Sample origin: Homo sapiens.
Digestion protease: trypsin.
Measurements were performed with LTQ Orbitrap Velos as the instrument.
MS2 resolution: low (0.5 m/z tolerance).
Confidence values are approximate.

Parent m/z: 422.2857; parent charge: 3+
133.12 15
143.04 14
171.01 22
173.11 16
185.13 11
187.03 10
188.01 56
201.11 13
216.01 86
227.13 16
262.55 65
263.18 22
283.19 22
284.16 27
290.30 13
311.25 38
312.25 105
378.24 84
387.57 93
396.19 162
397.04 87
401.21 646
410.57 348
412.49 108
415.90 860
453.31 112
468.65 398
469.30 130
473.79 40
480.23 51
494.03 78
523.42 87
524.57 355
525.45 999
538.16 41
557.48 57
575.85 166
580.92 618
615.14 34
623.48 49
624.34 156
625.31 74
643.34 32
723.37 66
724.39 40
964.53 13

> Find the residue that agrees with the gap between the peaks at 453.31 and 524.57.
The residue matching the gap of 71.26 is alanine (A), residue mass 71.04.

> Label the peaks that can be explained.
{"188.01": "a2+", "216.01": "b2+", "262.55": "y5++", "283.19": "y2+", "284.16": "y8+++", "312.25": "y6++", "378.24": "y3-H2O+", "396.19": "y3+", "453.31": "y4+", "468.65": "y9++", "524.57": "y5+", "525.45": "y10++", "575.85": "y11++", "623.48": "y6+", "624.34": "b6-H2O+", "723.37": "b7-H2O+"}

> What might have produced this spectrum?
* NTISLLVAGLK[Label:2H(4)]K[Label:2H(4)] (99%)

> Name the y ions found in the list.
y2, y3, y4, y5, y6, y8, y9, y10 and y11.

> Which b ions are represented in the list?
b2.

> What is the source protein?
Cytoplasmic dynein 1 heavy chain 1 (DYNC1H1, Q14204), residues 799 to 810.

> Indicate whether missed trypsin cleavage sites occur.
Zero missed sites.